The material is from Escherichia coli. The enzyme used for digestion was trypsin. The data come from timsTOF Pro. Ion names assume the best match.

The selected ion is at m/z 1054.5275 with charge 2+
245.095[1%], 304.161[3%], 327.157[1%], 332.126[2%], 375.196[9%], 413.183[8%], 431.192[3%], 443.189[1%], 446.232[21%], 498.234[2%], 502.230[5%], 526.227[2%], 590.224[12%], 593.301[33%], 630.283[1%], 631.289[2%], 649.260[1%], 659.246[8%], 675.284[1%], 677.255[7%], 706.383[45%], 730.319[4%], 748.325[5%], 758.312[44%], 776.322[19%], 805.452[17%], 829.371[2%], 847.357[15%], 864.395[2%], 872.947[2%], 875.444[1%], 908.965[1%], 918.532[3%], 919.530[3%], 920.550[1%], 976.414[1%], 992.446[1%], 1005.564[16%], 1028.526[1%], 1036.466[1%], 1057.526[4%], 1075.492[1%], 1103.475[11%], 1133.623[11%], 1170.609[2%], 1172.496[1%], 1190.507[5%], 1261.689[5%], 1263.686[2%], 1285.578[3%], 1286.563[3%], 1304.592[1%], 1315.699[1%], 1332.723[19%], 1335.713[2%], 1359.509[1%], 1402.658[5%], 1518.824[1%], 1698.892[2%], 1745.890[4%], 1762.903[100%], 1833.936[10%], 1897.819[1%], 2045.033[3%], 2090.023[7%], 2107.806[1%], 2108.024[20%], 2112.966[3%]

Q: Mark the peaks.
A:
- 245.095: int(PM[Oxidation])
- 304.161: y2
- 332.126: int(PM[Oxidation]S)
- 375.196: y3
- 431.192: int(PM[Oxidation]SV)
- 443.189: b4
- 446.232: y4
- 502.230: int(PM[Oxidation]SVA)
- 526.227: b5-CH4SO
- 590.224: b5
- 593.301: y5
- 630.283: int(PM[Oxidation]SVAQ)
- 649.260: a6
- 659.246: b6-H2O
- 677.255: b6
- 706.383: y6
- 748.325: a7
- 758.312: b7-H2O
- 776.322: b7
- 805.452: y7
- 847.357: b8
- 872.947: y16-H2O^2
- 908.965: y17-NH3^2
- 918.532: y8
- 1005.564: y9
- 1103.475: b10
- 1133.623: y10
- 1172.496: b11-H2O
- 1190.507: b11
- 1261.689: y11
- 1285.578: b12-H2O
- 1286.563: b12-NH3
- 1315.699: y12-NH3
- 1332.723: y12
- 1402.658: b13
- 1518.824: y14
- 1745.890: y16-NH3
- 1762.903: y16
- 1833.936: y17
- 2108.024: precursor

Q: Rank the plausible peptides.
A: [Gln->pyro-Glu]-QYAPM[Oxidation]SVAQQSLVLFAAER
Certainty: 99%